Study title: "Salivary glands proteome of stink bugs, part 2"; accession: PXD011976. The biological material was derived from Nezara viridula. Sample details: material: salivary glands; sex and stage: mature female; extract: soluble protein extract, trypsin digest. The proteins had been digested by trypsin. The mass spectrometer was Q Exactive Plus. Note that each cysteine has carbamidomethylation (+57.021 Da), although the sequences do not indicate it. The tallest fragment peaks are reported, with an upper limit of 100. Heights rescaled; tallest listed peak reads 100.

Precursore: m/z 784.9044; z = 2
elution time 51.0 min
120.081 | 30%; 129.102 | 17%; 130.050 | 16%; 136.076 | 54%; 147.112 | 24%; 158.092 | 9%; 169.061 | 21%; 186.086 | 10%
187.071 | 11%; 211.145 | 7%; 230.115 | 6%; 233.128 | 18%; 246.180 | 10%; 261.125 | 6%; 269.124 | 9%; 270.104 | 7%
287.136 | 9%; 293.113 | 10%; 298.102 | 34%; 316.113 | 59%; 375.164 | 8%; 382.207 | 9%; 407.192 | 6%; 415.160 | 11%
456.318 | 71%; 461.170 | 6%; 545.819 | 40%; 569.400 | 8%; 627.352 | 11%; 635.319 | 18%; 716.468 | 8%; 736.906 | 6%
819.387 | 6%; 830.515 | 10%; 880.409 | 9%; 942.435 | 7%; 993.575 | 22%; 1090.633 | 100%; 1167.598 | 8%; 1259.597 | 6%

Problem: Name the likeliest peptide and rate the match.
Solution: EGEYPYNFLPLVK (prob. 99%)

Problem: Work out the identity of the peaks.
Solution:
immonium F: 120.081
y1-H2O: 129.102
immonium Y: 136.076
y1: 147.112
b2-H2O: 169.061
b2: 187.071
int. LP: 211.145
int. YP-CO: 233.128
y2: 246.180
int. YP: 261.125
int. EY: 293.113
b3-H2O: 298.102
b3: 316.113
int. PYN: 375.164
y4: 456.318
b4-H2O: 461.170
y9++: 545.819
y5: 569.400
y10++: 627.352
int. PYNFL: 635.319
y6: 716.468
y7: 830.515
y8: 993.575
y9: 1090.633

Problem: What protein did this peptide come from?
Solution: 28S ribosomal protein S30, mitochondrial (NEZAVI_LOCUS15074, A0A9P0HT48), residues 84 to 96.

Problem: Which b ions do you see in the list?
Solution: b2 and b3.